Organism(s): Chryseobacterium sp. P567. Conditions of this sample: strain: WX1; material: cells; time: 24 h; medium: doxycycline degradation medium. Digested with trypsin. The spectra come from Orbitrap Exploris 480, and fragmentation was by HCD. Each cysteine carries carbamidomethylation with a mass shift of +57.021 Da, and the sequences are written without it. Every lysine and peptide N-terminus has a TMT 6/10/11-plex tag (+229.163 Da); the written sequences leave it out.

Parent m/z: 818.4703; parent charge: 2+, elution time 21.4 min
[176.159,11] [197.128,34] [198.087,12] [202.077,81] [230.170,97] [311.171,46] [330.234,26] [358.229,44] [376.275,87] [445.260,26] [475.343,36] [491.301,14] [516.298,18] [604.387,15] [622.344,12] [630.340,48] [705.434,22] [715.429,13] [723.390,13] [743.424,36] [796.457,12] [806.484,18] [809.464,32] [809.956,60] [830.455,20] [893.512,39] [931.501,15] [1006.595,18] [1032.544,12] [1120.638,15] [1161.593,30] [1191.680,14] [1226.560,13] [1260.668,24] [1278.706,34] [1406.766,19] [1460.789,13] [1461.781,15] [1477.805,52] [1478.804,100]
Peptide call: QSANLSTTEVK
Posterior probability: 99%
Error: +0.9 ppm; Share of listed intensity explained: 64%; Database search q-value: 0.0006; From protein: Hemolysin D (AOB46_05545, A0A0N0ZY76); Residues: 202-212; Measured neutral mass: 1634.926 Da; Residues the ladder does not order: none
Assignments:
- 230.170: whole tag
- 330.234: a1
- 358.229: b1
- 376.275: y1
- 445.260: b2
- 475.343: y2
- 516.298: b3
- 604.387: y3
- 630.340: b4
- 705.434: y4
- 715.429: a5
- 743.424: b5
- 806.484: y5
- 809.464: precursor-H2O 2+
- 809.956: precursor-NH3 2+
- 830.455: b6
- 893.512: y6
- 931.501: b7
- 1006.595: y7
- 1032.544: b8
- 1120.638: y8
- 1161.593: b9
- 1191.680: y9
- 1260.668: b10
- 1278.706: y10